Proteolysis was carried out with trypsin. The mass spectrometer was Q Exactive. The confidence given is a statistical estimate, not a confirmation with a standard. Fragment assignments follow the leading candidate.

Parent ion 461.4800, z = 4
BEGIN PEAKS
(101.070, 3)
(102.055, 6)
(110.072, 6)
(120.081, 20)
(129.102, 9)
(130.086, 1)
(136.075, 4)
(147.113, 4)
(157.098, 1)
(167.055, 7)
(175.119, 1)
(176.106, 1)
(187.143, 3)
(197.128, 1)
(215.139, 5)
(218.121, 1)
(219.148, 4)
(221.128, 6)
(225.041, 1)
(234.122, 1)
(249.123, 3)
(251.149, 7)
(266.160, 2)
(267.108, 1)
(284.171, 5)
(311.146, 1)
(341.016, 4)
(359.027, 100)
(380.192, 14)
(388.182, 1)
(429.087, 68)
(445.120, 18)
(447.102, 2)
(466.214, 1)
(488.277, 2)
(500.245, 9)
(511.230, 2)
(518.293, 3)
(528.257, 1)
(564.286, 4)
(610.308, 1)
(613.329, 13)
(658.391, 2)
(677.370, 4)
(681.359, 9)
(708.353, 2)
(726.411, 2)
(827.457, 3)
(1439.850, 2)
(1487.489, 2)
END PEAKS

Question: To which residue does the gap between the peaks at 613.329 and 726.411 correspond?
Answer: The step is 113.082; leucine or isoleucine (L/I) has residue mass 113.084 and matches it.

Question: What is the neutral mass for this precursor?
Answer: Mass (neutral) 1841.891 Da, computed as (m/z − 1.00728) × 4.

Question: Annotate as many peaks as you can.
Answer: y(1) = 147.113 | y(2) = 284.171 | y(4) = 500.245 | y(5) = 613.329 | y(6) = 726.411 | y(7) = 827.457 | b(2) = 251.149 | b(3) = 380.192 | b(4) = 511.230 | y(1)-H2O = 129.102 | y(1)-NH3 = 130.086 | y(2)-H2O = 266.160 | b(5)-H2O(2+) = 311.146 | immonium Q = 101.070 | immonium E = 102.055 | immonium H = 110.072 | immonium F = 120.081

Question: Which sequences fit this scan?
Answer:
- IHEMQETFTILSEHK, probability 0.99